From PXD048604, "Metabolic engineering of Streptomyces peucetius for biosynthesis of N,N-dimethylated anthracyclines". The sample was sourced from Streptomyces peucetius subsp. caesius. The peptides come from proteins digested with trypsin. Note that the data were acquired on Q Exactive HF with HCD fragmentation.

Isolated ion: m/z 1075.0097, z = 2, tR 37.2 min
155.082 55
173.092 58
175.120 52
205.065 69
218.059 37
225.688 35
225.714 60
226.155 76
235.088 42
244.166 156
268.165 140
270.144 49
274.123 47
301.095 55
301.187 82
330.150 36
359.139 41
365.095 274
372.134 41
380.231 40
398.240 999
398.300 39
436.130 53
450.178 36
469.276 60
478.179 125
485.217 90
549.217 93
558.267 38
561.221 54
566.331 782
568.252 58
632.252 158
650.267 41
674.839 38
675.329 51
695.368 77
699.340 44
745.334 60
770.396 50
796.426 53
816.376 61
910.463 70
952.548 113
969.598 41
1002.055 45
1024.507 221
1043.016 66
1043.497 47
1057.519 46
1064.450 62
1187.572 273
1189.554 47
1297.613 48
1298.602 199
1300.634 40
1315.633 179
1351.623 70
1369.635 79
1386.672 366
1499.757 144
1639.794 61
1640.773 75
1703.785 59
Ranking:
  ATIC(+57.02)GM(+15.99)IAQYNNTEPAPGPK	99%
Intensity explained: 76% | Precursor neutral mass: 2148.005 Da | Stretches of unproven order: A1-T2, I3-C4, G5-M6, P19-K20
Assignments: y4 398.240, y6 566.331, y13 1386.672, C(+57.02)GM(+15.99) internal 365.095, y11 1187.572, y10 1024.507, y12-NH3 1298.602, y12 1315.633, b6-H2O 632.252, y2 244.166, y14 1499.757, b3-H2O 268.165, IC(+57.02)GM(+15.99) internal 478.179, b5-H2O 485.217, y3 301.187, y13-NH3 1369.635, y7 695.368, y2-H2O 226.155, y9 910.463, GM(+15.99) internal 205.065, b8-H2O 816.376, y5 469.276, b7-H2O 745.334, y16 1703.785, b2 173.092, b2-H2O 155.082, y8 796.426, y12-H2O 1297.613, IC(+57.02) internal 274.123, b6 650.267, y4-H2O 380.231, C(+57.02)G internal 218.059